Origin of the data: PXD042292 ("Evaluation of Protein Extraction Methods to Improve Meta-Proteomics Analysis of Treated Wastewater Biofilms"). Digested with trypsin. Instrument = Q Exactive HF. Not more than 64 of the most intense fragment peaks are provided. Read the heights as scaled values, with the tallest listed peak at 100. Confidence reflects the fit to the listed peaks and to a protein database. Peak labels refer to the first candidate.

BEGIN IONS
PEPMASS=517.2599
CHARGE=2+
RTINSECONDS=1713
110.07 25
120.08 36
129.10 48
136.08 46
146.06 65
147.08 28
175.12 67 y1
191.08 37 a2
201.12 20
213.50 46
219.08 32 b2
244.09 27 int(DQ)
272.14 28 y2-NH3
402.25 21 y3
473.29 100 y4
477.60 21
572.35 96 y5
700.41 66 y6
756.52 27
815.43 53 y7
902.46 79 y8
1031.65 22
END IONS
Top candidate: MSDQVALNR [99%]
Molecular formula: C41H72N14O15S
Share of listed intensity explained: 61%
Bond coverage: 7 of 8
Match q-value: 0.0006
Observed mass: 1032.505 Da